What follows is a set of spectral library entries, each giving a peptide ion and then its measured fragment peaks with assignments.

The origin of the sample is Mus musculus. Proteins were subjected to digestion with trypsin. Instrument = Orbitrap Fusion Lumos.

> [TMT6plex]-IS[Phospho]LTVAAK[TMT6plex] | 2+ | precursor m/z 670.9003
120.08 | 0.01
178.32 | 0.02
230.17 | 0.12 <whole tag>
315.26 | 0.05 <a1>
343.25 | 0.06 <b1>
376.28 | 0.05 <y1>
412.27 | 0.07 <b2-H3PO4>
447.31 | 0.04 <y2>
510.25 | 0.01 <b2>
518.35 | 0.07 <y3>
525.36 | 0.04 <b3-H3PO4>
599.90 | 0.01
612.91 | 0.08
617.42 | 0.04 <y4>
621.91 | 1.00 <prec-H3PO4(2+)>
626.41 | 0.02 <b4-H3PO4>
630.92 | 0.40
661.89 | 0.06 <prec-H2O(2+)>
700.38 | 0.02
706.37 | 0.01 <b4-H2O>
718.46 | 0.06 <y5>
725.47 | 0.02 <b5-H3PO4>
728.86 | 0.01
796.51 | 0.02 <b6-H3PO4>
831.55 | 0.05 <y6>
867.55 | 0.02 <b7-H3PO4>
885.56 | 0.01
900.57 | 0.08 <y7-H3PO4>
910.55 | 0.01
918.58 | 0.02
1013.65 | 0.03
1067.67 | 0.01
1084.69 | 0.07
1085.69 | 0.08
1088.70 | 0.04
1102.70 | 0.01
1103.70 | 0.01
Confidence: high, 99%